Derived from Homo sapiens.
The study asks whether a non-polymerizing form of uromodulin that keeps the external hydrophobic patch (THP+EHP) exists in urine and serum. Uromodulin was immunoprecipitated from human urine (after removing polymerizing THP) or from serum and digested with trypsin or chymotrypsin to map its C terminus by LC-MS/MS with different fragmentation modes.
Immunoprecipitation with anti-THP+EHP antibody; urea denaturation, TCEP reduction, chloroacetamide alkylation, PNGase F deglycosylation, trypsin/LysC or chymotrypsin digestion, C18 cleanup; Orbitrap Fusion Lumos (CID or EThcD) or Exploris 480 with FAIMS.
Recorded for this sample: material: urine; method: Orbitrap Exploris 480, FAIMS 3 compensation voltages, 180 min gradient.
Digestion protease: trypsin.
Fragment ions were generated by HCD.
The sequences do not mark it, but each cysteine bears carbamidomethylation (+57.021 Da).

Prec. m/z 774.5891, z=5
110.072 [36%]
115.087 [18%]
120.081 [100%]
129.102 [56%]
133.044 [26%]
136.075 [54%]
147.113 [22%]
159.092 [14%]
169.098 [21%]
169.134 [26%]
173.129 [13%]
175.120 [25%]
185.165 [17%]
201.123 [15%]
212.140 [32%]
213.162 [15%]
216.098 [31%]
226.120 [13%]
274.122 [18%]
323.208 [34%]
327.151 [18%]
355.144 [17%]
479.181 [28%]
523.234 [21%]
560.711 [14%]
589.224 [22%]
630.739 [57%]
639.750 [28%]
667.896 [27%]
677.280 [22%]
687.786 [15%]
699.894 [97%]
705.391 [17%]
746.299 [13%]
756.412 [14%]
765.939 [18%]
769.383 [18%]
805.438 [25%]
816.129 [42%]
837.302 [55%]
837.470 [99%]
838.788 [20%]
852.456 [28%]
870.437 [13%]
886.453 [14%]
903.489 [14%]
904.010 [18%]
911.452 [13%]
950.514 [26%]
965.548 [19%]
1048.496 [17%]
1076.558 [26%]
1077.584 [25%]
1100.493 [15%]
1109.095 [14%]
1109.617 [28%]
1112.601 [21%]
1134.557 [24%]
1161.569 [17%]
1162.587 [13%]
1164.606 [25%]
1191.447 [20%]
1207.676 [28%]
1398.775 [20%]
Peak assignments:
| m/z | ion |
|---|---|
| 175.120 | y1 +R |
| 1076.558 | y9 |
| 1398.775 | y12 +PPK |
| 699.894 | y12++ |
| 903.489 | y15++ +FLF |
| 1109.095 | y20++ |
| 837.470 | y23+++ +PPV |
| 677.280 | b5 |
| 837.302 | b6 +C |
| 1191.447 | b9 +PPC |
| 667.896 | y12-CH4SO++ |
| 226.120 | internal-AGP |
| 323.208 | internal-PPK |
| 355.144 | internal-CPP |
| 523.234 | internal-PPCPA |
| 120.081 | immonium F |
| 133.044 | immonium C(cam) |
Possible identities: {"KCCVECPPCPAPPVAGPSVFLFPPKPKDTLM(ox)ISR": 0.90}
Modifications: oxidation on M31; Monoisotopic mass: 3867.9007 Da; Cleavages seen: 9 of 33; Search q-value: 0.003; Observed mass: 3867.909 Da; Order not fixed by the main ion series: K1-E5, P7-C9, P10-A11, P12-V14, A15-V19, F20-F22, P23-K25, P26-S33